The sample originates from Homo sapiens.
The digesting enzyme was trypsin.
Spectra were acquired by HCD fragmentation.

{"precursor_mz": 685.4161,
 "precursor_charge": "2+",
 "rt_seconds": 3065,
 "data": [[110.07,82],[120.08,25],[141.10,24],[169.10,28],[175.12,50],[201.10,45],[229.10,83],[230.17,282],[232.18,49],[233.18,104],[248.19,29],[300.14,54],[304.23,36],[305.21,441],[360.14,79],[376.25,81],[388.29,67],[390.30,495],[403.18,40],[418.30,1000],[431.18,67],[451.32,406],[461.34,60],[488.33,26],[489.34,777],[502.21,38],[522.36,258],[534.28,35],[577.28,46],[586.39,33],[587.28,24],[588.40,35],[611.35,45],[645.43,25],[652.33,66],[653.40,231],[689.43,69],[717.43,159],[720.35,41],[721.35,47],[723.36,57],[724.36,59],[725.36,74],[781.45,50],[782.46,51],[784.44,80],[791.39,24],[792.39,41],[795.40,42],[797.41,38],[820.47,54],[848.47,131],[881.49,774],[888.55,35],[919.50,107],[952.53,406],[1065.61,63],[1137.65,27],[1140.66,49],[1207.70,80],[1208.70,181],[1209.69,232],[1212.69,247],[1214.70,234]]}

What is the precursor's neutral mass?
Neutral mass = 2 × (m/z − 1.00728) = 1368.818 Da.

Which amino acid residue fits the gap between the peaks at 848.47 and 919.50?
Here the gap is 71.03, a match for alanine (A) with its residue mass of 71.04.

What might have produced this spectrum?
* [TMTpro]-IAPMMAK[TMTpro] (prob. 0.99)

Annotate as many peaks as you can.
141.10  internal AP-CO
169.10  internal AP
201.10  internal PM-CO
229.10  internal PM
300.14  internal APM
305.21  whole tag
360.14  internal PMM
390.30  a1
418.30  b1
431.18  internal APMM
451.32  y1
461.34  a2
489.34  b2
522.36  y2
586.39  b3
653.40  y3
689.43  a4
717.43  b4
784.44  y4
820.47  a5
848.47  b5
881.49  y5
919.50  b6
952.53  y6

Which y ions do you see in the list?
y1, y2, y3, y4, y5 and y6.

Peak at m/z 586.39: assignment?
m/z 586.39 is b3: the first 3 residues (IAP), charge 1+.

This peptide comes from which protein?
Elongin-A (ELOA, Q14241), residues 754 to 760.